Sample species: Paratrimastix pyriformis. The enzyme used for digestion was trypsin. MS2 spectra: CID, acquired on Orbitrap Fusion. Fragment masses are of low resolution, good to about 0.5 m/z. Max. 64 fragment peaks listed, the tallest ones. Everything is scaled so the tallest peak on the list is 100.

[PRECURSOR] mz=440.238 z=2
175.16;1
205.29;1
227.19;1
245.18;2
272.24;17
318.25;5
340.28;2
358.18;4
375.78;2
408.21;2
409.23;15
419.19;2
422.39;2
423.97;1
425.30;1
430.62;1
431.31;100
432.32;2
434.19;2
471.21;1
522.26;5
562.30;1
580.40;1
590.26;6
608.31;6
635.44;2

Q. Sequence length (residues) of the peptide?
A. 7 residues long.

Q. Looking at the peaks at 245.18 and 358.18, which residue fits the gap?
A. They sit 113.00 apart, and that matches leucine or isoleucine (L/I) (residue mass 113.08).

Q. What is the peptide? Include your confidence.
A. EDLLHPR (confident)

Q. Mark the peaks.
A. y1 (175.16), b2 (245.18), y2 (272.24), y5^2 (318.25), b3 (358.18), y6^2 (375.78), y3 (409.23), precursor-H2O^2 (431.31), y4 (522.26), b5-H2O (590.26), b5 (608.31), y5 (635.44)

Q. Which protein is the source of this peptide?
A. 40S ribosomal protein S27 (PAPYR_833, A0ABQ8UUK6), residues 9 to 15.

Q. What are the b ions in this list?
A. b2, b3 and b5.